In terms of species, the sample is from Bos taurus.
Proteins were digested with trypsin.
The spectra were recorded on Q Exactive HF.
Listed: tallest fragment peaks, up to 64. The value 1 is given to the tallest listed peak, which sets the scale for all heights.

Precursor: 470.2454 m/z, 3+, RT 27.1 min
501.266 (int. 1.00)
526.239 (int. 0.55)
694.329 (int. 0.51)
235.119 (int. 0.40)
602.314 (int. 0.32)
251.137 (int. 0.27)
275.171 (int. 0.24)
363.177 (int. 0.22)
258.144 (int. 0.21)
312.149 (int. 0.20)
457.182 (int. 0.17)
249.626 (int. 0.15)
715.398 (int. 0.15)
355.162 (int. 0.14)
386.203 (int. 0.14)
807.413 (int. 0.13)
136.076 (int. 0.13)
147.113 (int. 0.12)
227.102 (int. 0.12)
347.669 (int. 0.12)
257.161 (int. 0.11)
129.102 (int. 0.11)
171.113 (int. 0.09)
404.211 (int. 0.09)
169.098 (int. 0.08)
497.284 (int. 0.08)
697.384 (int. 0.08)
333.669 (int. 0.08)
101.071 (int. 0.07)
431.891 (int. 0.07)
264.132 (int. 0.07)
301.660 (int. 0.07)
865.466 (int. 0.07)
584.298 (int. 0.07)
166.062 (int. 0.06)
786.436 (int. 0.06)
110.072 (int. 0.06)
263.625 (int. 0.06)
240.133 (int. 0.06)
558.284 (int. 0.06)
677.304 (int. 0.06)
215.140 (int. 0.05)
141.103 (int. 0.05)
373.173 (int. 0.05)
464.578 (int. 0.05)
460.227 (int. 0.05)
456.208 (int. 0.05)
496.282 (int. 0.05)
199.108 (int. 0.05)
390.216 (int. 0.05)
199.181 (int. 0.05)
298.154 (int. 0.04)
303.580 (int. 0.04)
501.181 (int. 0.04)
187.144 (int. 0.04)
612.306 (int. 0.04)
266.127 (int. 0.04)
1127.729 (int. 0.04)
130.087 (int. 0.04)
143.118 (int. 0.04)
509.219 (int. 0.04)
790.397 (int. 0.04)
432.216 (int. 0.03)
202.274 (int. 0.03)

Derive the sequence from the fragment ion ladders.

The neutral mass of the precursor (m/z 470.2454, 3+) is 1407.714 Da.

Take water plus a proton (19.018) as the start and read the y series from the C-terminus:
y1 147.113: +128.095 = K
y2 275.171: +128.058 = Q
y3 404.211: +129.040 = E
y4 501.266: +97.055 = P
y5 602.314: +101.048 = T
y6 715.398: +113.084 = L/I
y7 786.436: +71.038 = A
Final y -> MH+: 622.29 = residues left unassigned

b ions, from the N-terminus, starting at a proton (1.007):
b2 235.119: +234.112 = perhaps A + Y, or F + S, or H + P (order unknown)
b3 363.177: +128.058 = Q
b4 526.239: +163.062 = Y
b6 694.329: +168.090 = perhaps A + P (order unknown)
b7 807.413: +113.084 = L/I

The complement of y 786.436 lies 97.05 from b 526.239: P

Together the steps give [gap 234.112]QYPALTPEQK, with each open stretch written as its mass. I and L are not distinguished.

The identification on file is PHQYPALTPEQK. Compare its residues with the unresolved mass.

The gap of 234.112 is PH, calculated 234.112.
Calculated mass 1407.715 Da; observed 1407.714 Da.

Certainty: 0.99
Peak annotations:
147.11,y1
275.17,y2
404.21,y3
501.27,y4
251.14,y4(2+)
602.31,y5
301.66,y5(2+)
715.40,y6
786.44,y7
235.12,b2
363.18,b3
526.24,b4
263.63,b4(2+)
312.15,b5(2+)
694.33,b6
347.67,b6(2+)
807.41,b7
129.10,y1-18
130.09,y1-17
257.16,y2-18
258.14,y2-17
386.20,y3-18
584.30,y5-18
697.38,y6-18
509.22,b4-17
677.30,b6-17
141.10,int PA-28
169.10,int PA
171.11,int TP-28
187.14,int LT-28
199.11,int TP
215.14,int LT
227.10,int PE
266.13,int HQ
355.16,int PEQ
456.21,int TPEQ
101.07,immonium Q
110.07,immonium H
136.08,immonium Y